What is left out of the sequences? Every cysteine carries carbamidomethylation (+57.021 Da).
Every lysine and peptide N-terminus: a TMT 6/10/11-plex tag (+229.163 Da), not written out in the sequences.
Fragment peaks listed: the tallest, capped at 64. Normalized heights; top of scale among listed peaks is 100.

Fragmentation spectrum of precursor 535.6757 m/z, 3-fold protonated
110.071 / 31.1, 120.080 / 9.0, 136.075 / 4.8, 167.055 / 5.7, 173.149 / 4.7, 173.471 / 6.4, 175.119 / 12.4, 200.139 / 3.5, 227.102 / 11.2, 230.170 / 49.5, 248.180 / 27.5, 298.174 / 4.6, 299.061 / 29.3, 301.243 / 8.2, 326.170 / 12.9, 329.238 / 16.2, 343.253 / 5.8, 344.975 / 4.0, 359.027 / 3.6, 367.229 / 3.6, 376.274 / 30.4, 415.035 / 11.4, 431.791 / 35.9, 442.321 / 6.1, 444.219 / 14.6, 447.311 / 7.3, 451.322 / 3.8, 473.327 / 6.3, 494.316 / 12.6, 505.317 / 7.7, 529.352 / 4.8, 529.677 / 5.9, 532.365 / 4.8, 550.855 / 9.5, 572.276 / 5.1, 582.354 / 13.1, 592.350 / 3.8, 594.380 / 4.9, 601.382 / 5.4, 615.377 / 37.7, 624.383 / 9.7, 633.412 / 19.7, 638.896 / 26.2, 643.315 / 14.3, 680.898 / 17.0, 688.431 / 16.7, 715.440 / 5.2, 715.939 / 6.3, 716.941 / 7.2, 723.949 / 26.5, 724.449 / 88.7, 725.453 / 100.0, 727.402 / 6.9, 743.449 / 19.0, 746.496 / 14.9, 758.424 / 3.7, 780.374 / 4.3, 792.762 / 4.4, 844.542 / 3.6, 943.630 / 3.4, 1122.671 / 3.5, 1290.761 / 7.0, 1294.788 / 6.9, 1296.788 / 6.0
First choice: VLSVDKEK, probability 99%
Formula: C64[13C]12H132N13[15N]3O20 | Precursor mass error: -4.0 ppm | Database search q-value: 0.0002 | Protein's organism: Chaetomium thermophilum | Neutral mass: 1604.005 Da
Peak assignments: cleaved tag (230.170), a1 (301.243), b1 (329.238), y1 (376.274), y3++ (431.791), b2 (442.321), y2 (505.317), b3 (529.352), precursor-H2O+++ (529.677), b6++ (550.855), y6++ (582.354), b7++ (615.377), y7++ (638.896), b5 (743.449)

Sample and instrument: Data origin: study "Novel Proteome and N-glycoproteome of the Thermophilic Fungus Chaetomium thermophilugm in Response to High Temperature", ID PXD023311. The biological material was derived from Thermochaetoides thermophila. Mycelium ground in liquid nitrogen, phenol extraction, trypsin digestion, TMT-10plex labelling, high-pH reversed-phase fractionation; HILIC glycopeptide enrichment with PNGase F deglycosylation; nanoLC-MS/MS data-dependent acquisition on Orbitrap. Experimental condition: strain: CGMCC 3.17990; material: mycelium; medium: CCM medium; time: 3 days growth; temperature: 30, 50 and 55 °C mixed in one TMT set; fraction: 9. Protease: trypsin. Fragmentation: HCD; instrument: Q Exactive Plus.